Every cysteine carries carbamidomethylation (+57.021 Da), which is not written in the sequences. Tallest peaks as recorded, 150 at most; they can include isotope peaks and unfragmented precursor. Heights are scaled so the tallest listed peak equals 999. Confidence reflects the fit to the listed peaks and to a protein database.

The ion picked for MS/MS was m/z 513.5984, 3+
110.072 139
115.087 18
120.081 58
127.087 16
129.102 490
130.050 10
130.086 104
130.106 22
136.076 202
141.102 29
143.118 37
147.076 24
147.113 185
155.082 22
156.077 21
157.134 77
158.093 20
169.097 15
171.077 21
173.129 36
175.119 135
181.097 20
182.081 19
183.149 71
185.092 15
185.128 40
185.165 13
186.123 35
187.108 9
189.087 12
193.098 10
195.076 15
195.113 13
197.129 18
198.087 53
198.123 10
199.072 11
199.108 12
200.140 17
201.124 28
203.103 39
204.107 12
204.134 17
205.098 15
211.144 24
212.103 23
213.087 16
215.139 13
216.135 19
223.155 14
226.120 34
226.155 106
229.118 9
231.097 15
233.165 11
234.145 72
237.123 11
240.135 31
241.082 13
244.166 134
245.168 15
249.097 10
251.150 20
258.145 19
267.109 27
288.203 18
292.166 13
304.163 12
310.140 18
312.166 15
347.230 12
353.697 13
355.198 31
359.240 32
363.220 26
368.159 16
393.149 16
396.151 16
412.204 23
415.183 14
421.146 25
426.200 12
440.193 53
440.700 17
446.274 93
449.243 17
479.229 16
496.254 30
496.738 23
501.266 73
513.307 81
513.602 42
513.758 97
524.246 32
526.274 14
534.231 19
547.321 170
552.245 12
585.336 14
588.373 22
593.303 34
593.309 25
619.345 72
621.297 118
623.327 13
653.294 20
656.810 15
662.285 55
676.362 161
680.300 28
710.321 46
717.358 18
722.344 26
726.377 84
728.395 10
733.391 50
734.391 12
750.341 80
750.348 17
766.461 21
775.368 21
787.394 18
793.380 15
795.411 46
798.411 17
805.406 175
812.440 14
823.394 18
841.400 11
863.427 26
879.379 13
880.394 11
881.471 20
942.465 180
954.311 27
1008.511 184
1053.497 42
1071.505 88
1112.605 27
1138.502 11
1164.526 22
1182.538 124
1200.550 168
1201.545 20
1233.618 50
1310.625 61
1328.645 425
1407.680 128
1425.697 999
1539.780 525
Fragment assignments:
  175.12 y1
  288.20 y2
  359.24 y3
  446.27 y4
  547.32 y5
  676.36 y6
  805.41 y7
  942.47 y8
  1071.51 y9
  1200.55 y10
  1328.65 y11
  1425.70 y12
  211.14 b2
  863.43 b7
  496.74 b8 2+
  158.09 y1-NH3
  787.39 y7-H2O
  1053.50 y9-H2O
  1182.54 y10-H2O
  1310.63 y11-H2O
  1407.68 y12-H2O
  717.36 b6-NH3
  183.15 a2
  513.60 precursor 3+
  157.13 AI-CO internal
  171.08 TS-H2O internal
  185.13 AI internal
  189.09 TS internal
  203.10 ET-CO internal
  213.09 ET-H2O internal
  226.16 PK internal
  231.10 ET internal
  240.14 KE-H2O internal
  249.10 EH-H2O internal
  258.15 KE internal
  267.11 EH internal
  355.20 PKE internal
  396.15 EEH internal
  524.25 KEEH internal
  621.30 PKEEH internal
  750.34 PKEEHE internal
  110.07 immonium H
  204.11 ET-CO internal iso1
  1201.55 y10 iso1
ID: LPKEEHEETSAIR
P(correct): 0.99
Close rivals: none
Precursor mass error: -0.2 ppm | Matched intensity: 49% | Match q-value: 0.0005 | Neutral mass: 1537.773 Da | Stretches of unproven order: none

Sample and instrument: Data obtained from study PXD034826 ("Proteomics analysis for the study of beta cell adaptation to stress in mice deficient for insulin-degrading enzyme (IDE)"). Origin (species): Mus musculus. Sample details: strain: NOD; material: pancreatic islets. The digesting enzyme was trypsin. Acquisition instrument: timsTOF. Peaks come from MaxQuant's processed lists, in which most multiply charged fragments are given as 1+.